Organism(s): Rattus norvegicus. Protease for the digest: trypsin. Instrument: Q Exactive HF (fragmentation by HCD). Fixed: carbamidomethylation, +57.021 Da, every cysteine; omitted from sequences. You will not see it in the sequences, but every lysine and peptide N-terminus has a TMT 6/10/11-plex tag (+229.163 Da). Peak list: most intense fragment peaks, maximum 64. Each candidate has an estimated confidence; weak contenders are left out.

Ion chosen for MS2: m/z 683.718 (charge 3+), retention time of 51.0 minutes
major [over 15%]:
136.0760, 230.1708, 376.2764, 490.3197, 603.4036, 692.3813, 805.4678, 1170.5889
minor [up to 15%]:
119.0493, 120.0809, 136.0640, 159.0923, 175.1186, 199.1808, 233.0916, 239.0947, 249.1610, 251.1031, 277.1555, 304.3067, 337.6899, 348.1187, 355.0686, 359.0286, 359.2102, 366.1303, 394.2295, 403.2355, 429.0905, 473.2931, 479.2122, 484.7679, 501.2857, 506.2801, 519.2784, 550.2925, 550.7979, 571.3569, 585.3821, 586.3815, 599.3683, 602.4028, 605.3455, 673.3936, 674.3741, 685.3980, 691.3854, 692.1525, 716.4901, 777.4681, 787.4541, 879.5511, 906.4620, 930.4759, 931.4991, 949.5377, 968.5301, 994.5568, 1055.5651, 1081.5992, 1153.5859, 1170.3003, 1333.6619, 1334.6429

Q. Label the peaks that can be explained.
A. 376.2764 y1, 490.3197 y2, 603.4036 y3, 716.4901 y4, 879.5511 y5, 1081.5992 y7, 359.2102 b1, 506.2801 b2, 605.3455 b3, 692.3813 b4, 805.4678 b5, 968.5301 b6, 1055.5651 b7, 1170.5889 b8, 1333.6619 b9, 473.2931 y2-NH3, 586.3815 y3-NH3, 674.3741 b4-H2O, 787.4541 b5-H2O, 777.4681 a5, 233.0916 int(YS-H2O), 249.1610 int(LY-CO), 251.1031 int(YS), 277.1555 int(LY), 348.1187 int(YSD-H2O), 366.1303 int(YSD), 479.2122 int(LYSD), 120.0809 immonium F, 136.0760 immonium Y, 230.1708 intact tag

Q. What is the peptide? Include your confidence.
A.
* EFVSLYSDYILNK | 99%

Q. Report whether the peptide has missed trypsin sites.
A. None.